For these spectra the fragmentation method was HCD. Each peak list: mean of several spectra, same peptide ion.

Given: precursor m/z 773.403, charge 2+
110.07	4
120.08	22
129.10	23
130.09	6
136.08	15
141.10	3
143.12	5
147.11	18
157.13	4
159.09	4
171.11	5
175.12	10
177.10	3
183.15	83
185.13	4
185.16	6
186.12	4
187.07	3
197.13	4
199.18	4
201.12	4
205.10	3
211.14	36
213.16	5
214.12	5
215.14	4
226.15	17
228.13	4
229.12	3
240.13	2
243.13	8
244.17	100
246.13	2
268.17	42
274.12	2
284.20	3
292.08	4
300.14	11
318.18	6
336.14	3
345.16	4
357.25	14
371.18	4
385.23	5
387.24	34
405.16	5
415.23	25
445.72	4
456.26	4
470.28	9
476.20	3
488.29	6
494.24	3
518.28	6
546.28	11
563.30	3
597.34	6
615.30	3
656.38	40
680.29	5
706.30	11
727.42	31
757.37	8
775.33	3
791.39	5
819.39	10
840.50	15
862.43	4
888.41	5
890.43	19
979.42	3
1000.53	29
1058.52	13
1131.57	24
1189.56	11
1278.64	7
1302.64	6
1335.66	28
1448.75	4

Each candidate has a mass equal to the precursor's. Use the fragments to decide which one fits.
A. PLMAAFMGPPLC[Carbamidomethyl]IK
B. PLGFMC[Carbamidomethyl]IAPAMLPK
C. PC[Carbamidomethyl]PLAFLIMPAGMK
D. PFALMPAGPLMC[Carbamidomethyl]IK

It's B: PLGFMC[Carbamidomethyl]IAPAMLPK. b and y ions with a match: 6 for A, 22 for B, 2 for C and 2 for D.

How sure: 0.99
Explained peaks:
- imm. F, 120.08
- y1-H2O, 129.10
- y1-NH3, 130.09
- int. LG-CO, 143.12
- y1, 147.11
- int. IA-CO, 157.13
- int. LG, 171.11
- int. GF-CO, 177.10
- a2, 183.15
- int. IA, 185.13
- int. GF, 205.10
- b2, 211.14
- y2-H2O, 226.15
- int. APA, 240.13
- y2, 244.17
- int. C[Carbamidomethyl]I-CO, 246.13
- b3, 268.17
- int. C[Carbamidomethyl]I, 274.12
- int. MC[Carbamidomethyl], 292.08
- int. PAM, 300.14
- int. LGF, 318.18
- int. GFM, 336.14
- int. C[Carbamidomethyl]IA, 345.16
- y3, 357.25
- int. APAM, 371.18
- a4, 387.24
- int. MC[Carbamidomethyl]I, 405.16
- b4, 415.23
- y4-H2O, 470.28
- int. MC[Carbamidomethyl]IA, 476.20
- y4, 488.29
- a5, 518.28
- b5, 546.28
- y6, 656.38
- b6, 706.30
- y7, 727.42
- a7, 791.39
- b7, 819.39
- y8, 840.50
- a8, 862.43
- b8, 890.43
- y9, 1000.53
- b10, 1058.52
- y10, 1131.57
- b11, 1189.56
- y11, 1278.64
- b12, 1302.64
- y12, 1335.66
- y13, 1448.75